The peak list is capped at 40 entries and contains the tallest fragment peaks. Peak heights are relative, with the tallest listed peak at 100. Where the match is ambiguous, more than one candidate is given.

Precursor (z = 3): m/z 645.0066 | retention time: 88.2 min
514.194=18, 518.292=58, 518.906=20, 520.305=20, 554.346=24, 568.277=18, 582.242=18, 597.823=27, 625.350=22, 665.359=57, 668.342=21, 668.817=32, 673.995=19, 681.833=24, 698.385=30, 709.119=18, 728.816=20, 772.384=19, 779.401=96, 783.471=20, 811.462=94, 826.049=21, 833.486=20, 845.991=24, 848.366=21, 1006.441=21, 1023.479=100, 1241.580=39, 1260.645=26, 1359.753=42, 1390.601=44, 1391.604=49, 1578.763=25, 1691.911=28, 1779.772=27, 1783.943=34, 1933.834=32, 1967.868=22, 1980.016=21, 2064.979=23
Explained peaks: y4 = 518.292, y5 +F = 665.359, y6 +N = 779.401, y8 +DE = 1023.479, b6 = 698.385, b7 +L = 811.462, y8-17 = 1006.441, a7 = 783.471
Possible identities: {"NQIKVDLVDENFTELR": "fairly high, 90%"}
Formula: C84H137N23O29
Theoretical neutral mass: 1931.9953 Da
Cleavages seen: 6 of 15
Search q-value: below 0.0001
Protein: Ubiquitin-conjugating enzyme E2 K (UBE2K, P61086)
Location: 25-40
Protein's organism: Homo sapiens
Precursor neutral mass: 1931.998 Da
Order not shown by the fragments: N1-D6, D9-E10, T13-R16

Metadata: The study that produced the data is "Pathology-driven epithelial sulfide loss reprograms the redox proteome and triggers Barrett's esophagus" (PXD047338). The material is from Homo sapiens. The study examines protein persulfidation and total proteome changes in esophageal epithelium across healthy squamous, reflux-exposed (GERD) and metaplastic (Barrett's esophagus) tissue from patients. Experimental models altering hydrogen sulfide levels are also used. Experimental condition: material: esophageal biopsy. The digest was prepared with trypsin. Measurements were performed with timsTOF Pro 2 as the instrument.